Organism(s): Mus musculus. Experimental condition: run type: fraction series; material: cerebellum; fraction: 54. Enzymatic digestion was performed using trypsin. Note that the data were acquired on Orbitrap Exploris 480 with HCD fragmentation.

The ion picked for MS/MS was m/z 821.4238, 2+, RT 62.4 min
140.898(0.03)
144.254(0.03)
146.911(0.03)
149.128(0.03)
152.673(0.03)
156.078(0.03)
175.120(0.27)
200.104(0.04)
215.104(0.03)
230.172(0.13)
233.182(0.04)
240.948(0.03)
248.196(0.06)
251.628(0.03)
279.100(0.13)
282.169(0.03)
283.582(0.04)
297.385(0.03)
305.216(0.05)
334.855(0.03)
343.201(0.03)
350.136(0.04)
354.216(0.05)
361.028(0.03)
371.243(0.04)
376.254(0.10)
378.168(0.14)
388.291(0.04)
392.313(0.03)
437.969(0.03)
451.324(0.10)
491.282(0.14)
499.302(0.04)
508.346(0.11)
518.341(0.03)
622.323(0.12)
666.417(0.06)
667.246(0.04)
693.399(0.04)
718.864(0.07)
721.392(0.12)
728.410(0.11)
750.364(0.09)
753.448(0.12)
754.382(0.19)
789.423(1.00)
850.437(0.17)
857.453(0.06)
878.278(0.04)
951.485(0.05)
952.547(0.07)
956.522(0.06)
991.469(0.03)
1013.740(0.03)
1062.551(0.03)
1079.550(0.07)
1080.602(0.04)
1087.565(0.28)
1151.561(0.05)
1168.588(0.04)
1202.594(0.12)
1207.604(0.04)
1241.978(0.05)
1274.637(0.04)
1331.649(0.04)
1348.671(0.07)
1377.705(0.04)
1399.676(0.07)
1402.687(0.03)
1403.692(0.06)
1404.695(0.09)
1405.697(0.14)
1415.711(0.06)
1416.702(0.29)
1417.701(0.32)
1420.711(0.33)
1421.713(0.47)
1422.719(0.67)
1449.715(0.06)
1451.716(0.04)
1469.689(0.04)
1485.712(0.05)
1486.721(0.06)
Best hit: (tmtpro)-ADMVETQQLM(ox)R
Confidence in the match: very likely
PTMs: a TMTpro tag on the N-terminus and oxidation on M10
Calculated monoisotopic mass: 1640.8187 Da
Precursor mass error: +8.8 ppm
Cleavages seen: 9 of 10
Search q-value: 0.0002
Neutral mass: 1640.833 Da
Stretches of unproven order: L9-M10
Peaks accounted for:
175.120,y1
1151.561,y9
376.254,b1
491.282,b2
622.323,b3
721.392,b4
850.437,b5
951.485,b6
1079.550,b7
1207.604,b8
371.243,y3-CH4SO
499.302,y4-CH4SO
728.410,y6-CH4SO
857.453,y7-CH4SO
956.522,y8-CH4SO
1087.565,y9-CH4SO
1202.594,y10-CH4SO
1449.715,b10-H2O
693.399,a4
789.423,p-CH4SO++
305.216,intact tag